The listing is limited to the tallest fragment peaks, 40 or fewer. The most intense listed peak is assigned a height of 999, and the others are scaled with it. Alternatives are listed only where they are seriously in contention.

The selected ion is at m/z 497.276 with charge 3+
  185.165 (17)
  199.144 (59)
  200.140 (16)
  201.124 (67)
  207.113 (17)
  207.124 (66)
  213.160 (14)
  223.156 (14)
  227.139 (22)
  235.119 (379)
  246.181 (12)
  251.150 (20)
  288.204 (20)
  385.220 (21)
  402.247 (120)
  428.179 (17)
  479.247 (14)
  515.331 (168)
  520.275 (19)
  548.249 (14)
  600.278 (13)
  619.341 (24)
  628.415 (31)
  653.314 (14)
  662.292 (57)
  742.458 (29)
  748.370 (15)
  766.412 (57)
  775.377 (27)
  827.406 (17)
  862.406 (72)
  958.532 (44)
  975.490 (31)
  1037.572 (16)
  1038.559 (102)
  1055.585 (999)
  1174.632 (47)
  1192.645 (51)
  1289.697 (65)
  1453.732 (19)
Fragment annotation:
y2: 288.204
y3: 402.247
y4: 515.331
y5: 628.415
y6: 742.458
y8: 958.532
y9: 1055.585
y10: 1192.645
y11: 1289.697
b2: 201.124
b7: 748.370
b8: 862.406
b9: 975.490
y3-NH3: 385.220
y9-H2O: 1037.572
y9-NH3: 1038.559
y10-H2O: 1174.632
b9-H2O^2: 479.247
int. PH-CO: 207.124
int. PH: 235.119
int. PSEN: 428.179
int. PHPSE: 548.249
int. PHPSEN: 662.292
Suggested sequence: SIPHPSENLLNIR 99%
Mods: none
Molecular formula: C65H108N20O20
Theoretical neutral mass: 1488.8049 Da
Taxon: Saccharomyces cerevisiae
Precursor neutral mass: 1488.806 Da
Peptide ends: one end was not made by the enzyme
Residues the ladder does not order: S1-I2, S6-E7, I12-R13

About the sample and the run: Source organism: Saccharomyces cerevisiae. enzyme=trypsin. The data come from Orbitrap Fusion Lumos. Multiply charged fragments may be listed at their singly charged m/z, since the data were charge-deconvoluted.